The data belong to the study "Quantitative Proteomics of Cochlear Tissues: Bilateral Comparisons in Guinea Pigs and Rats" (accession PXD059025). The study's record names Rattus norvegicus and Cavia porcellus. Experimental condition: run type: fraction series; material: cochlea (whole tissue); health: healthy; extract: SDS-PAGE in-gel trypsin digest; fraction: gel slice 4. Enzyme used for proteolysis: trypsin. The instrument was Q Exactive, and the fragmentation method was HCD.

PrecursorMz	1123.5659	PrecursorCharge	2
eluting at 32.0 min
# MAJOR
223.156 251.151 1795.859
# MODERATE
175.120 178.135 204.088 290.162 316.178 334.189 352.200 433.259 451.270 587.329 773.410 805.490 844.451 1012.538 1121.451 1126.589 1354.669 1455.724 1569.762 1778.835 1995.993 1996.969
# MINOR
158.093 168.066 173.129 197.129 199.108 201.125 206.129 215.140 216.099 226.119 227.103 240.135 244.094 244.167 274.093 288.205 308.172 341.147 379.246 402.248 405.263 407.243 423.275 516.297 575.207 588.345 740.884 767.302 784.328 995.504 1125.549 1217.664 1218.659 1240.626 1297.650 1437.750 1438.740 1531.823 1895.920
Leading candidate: HLTVPENTGGNNPAAWANNLR (almost certain, 99%)
Modifications: none; Chemical formula: C96H148N32O31; Theoretical neutral mass: 2245.0988 Da; Error: +8.2 ppm; Bonds covered: 17 of 20; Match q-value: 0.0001; Protein: Transferrin-like domain-containing protein (Tf, H0UWJ0); Protein's organism: Cavia porcellus; Precursor neutral mass: 2245.117 Da; Order not fixed by the main ion series: H1-L2, P5-E6, P13-A14
Peak annotations:
* 251.15 = b2
* 1795.86 = y17
* 223.16 = a2
* 1012.54 = y9
* 352.20 = b3
* 334.19 = b3-H2O
* 175.12 = y1
* 433.26 = b4-H2O
* 1354.67 = y13
* 773.41 = y6
* 1126.59 = y10
* 587.33 = y5
* 1778.84 = y17-NH3
* 844.45 = y7
* 1455.72 = y14
* 1995.99 = y19
* 1569.76 = y15
* 451.27 = b4
* 227.10 = int(PE)
* 341.15 = int(PEN)
* 201.13 = int(TV)
* 215.14 = int(LT)
* 197.13 = int(VP)
* 516.30 = y4
* 1297.65 = y12
* 995.50 = y9-NH3
* 1240.63 = y11
* 288.21 = y2
* 199.11 = int(PE-CO)
* 402.25 = y3
* 158.09 = y1-NH3
* 423.28 = a4
* 173.13 = int(TV-CO)
* 244.09 = int(EN)
* 240.14 = int(PAA)
* 216.10 = int(NT)